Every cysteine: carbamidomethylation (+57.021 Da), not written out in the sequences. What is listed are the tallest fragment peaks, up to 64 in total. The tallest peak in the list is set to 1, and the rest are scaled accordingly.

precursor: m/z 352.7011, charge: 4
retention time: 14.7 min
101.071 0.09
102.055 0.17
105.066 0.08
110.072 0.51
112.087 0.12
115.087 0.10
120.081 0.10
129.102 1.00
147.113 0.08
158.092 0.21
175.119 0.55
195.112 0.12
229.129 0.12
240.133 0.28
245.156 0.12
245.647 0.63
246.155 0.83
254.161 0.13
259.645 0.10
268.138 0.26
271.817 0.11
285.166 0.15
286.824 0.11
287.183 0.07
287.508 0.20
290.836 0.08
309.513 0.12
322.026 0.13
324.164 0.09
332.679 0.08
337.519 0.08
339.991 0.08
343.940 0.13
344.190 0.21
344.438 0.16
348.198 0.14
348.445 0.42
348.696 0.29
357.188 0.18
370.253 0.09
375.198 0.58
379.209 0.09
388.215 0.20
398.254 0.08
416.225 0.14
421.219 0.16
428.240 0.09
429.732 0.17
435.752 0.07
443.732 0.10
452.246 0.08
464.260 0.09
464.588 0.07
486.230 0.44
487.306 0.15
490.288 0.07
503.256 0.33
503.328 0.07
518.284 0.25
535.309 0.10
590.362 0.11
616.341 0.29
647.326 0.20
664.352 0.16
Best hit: QRLHEKIQEAR, secure, 99%
Molecular formula: C59H102N22O18; Precursor mass error: +0.7 ppm; Explained intensity: 57%; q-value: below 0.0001; From protein: Surfeit locus protein 6 (SURF6, O75683); Location: 119-129; Organism: Homo sapiens; Measured neutral mass: 1406.775 Da
Identified fragments: {"a1": 101.071, "E immonium": 102.055, "H immonium": 110.072, "R-NH3 immonium": 112.087, "y1-NH3": 158.092, "y1": 175.119, "y2-NH3": 229.129, "y2": 246.155, "b4-NH3++": 259.645, "b2-NH3": 268.138, "b2": 285.166, "b5-NH3++": 324.164, "b5++": 332.679, "y8+++": 337.519, "parent-H2O++++": 348.198, "parent-NH3++++": 348.445, "parent-NH3++++ isotope": 348.696, "y3-H2O": 357.188, "a3": 370.253, "y3": 375.198, "b9+++": 388.215, "b3": 398.254, "y7-H2O++": 428.240, "y4-NH3": 486.230, "y4": 503.256, "b4-NH3": 518.284, "b4": 535.309, "y5": 616.341, "b5-NH3": 647.326, "b5": 664.352}

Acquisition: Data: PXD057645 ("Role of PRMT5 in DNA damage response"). Species: Homo sapiens. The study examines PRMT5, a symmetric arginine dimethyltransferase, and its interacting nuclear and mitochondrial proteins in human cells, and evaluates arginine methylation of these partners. Digestion: trypsin. Instrument: Orbitrap Exploris 240 (fragmentation by HCD).